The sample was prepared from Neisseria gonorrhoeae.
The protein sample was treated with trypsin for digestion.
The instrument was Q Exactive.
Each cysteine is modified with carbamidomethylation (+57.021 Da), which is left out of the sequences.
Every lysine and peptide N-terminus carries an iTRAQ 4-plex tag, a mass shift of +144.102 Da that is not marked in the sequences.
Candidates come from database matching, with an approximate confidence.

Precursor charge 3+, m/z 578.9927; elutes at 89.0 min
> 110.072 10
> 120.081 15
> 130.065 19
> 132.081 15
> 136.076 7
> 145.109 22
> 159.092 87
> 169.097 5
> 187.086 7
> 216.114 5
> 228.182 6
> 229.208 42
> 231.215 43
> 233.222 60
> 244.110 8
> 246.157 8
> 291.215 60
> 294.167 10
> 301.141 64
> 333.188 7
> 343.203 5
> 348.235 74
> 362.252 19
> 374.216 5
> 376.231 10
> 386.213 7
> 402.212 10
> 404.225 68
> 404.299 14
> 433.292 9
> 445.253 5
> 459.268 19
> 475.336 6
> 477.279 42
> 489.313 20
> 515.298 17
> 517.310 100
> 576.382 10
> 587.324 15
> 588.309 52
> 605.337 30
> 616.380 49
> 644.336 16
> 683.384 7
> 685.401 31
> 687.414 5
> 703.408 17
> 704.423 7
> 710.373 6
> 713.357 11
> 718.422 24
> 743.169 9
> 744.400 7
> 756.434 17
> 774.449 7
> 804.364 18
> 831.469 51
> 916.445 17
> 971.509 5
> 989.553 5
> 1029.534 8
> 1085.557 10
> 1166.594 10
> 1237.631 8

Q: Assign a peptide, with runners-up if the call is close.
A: TSALVSAGWLQEGK
Confidence: near certain, 99%
Other candidates: none in contention

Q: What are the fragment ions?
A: 145.109 -> intact tag | 159.092 -> immonium W | 216.114 -> int(GW-CO) | 244.110 -> int(GW) | 246.157 -> b(1) | 291.215 -> y(1) | 294.167 -> y(4)-H2O^2 | 333.188 -> b(2) | 348.235 -> y(2) | 376.231 -> a(3) | 386.213 -> b(3)-H2O | 404.225 -> b(3) | 459.268 -> y(3)-H2O | 477.279 -> y(3) | 489.313 -> a(4) | 517.310 -> b(4) | 587.324 -> y(4)-H2O | 588.309 -> y(4)-NH3 | 605.337 -> y(4) | 616.380 -> b(5) | 685.401 -> b(6)-H2O | 703.408 -> b(6) | 718.422 -> y(5) | 756.434 -> b(7)-H2O | 774.449 -> b(7) | 831.469 -> b(8)

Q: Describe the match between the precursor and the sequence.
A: The error is +0.4 ppm, given a calculated m/z of 578.9925.

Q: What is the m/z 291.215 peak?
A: The ion at m/z 291.215 is y(1), corresponding to the last residue (K), charge 1+.